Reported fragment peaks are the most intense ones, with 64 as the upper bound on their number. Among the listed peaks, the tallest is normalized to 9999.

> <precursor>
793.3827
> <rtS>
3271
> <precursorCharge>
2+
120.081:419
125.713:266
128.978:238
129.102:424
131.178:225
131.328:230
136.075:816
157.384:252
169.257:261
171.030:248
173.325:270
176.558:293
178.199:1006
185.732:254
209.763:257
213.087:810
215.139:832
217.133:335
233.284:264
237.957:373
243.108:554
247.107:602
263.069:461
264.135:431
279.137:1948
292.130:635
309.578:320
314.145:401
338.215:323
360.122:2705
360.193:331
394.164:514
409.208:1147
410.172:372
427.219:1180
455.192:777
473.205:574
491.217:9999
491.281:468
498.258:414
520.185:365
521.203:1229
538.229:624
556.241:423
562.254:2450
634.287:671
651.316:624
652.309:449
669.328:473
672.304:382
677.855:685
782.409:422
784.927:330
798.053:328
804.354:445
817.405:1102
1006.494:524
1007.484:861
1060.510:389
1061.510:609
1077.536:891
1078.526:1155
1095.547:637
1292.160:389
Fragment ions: 136.08 imm Y | 213.09 internal PD | 215.14 y2-64 | 243.11 internal NQ | 263.07 internal DM[+15.9949] | 264.14 a2 | 279.14 y2 | 292.13 b2 | 314.15 internal NQA | 360.12 internal PDM[+15.9949] | 394.16 y3 | 427.22 y4-64 | 455.19 b3 | 473.21 y4-18 | 491.22 y4 | 498.26 y5-64 | 538.23 b4-18 | 556.24 b4 | 562.25 y5 | 651.32 b5-18 | 669.33 b5 | 672.30 y6-18 | 782.41 b6 | 804.35 y7 | 1006.49 b8-18 | 1007.48 b8-17 | 1077.54 b9-18 | 1078.53 b9-17 | 1095.55 b9
ID: QYYTLLNQAPDM[+15.9949]L, high
Monoisotopic mass: 1584.7494 Da; Intensity explained: 68%; Measured neutral mass: 1584.751 Da; Termini: one end was not made by the enzyme

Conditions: Species listed for the study: Homo sapiens and Rattus norvegicus. Peptides were produced with trypsin as the protease. How were the spectra acquired? On Orbitrap Fusion Lumos, using HCD.